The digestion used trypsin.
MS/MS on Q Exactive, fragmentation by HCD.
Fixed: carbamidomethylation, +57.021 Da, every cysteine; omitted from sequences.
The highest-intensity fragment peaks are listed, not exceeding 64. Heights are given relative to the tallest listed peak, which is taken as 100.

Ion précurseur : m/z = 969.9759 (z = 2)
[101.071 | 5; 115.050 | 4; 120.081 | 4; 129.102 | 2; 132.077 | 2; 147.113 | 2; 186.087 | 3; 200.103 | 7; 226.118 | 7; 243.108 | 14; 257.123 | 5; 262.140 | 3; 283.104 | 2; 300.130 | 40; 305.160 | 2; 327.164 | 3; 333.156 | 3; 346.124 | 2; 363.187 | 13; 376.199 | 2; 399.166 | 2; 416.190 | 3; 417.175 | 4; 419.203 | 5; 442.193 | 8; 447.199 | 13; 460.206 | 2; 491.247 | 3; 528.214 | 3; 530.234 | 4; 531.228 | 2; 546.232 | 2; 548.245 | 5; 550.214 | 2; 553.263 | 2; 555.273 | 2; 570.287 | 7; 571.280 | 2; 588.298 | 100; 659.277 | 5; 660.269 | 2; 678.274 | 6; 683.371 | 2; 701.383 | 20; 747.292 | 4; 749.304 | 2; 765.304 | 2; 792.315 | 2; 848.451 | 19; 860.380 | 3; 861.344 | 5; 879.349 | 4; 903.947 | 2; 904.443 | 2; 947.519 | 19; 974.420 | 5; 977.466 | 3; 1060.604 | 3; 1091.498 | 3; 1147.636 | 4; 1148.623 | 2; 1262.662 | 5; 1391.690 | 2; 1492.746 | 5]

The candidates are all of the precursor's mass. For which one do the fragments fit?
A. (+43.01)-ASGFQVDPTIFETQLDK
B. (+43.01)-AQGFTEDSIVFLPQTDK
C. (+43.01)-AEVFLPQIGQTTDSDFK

The answer is (+43.01)-AQGFTEDSIVFLPQTDK, option B. Count of matched b and y ions: 3 for A, 20 for B and 2 for C.

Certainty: highly likely, 90%
Annotation: immonium Q at 101.07 | b1 at 115.05 | immonium F at 120.08 | y1-H2O at 129.10 | y1 at 147.11 | QG internal at 186.09 | PQ internal at 226.12 | b2 at 243.11 | y2 at 262.14 | b3-NH3 at 283.10 | b3 at 300.13 | PQT internal at 327.16 | QGF internal at 333.16 | TED internal at 346.12 | y3 at 363.19 | a4 at 419.20 | PQTD internal at 442.19 | b4 at 447.20 | y4 at 491.25 | b5-H2O at 530.23 | b5 at 548.25 | y5-H2O at 570.29 | y5 at 588.30 | b6-H2O at 659.28 | y6-H2O at 683.37 | y6 at 701.38 | b7 at 792.32 | y7 at 848.45 | b8-H2O at 861.34 | b8 at 879.35 | y16-H2O++ at 903.95 | y16-NH3++ at 904.44 | y8 at 947.52 | b9-H2O at 974.42 | y9 at 1060.60 | b10 at 1091.50 | y10 at 1147.64 | y11 at 1262.66 | y13 at 1492.75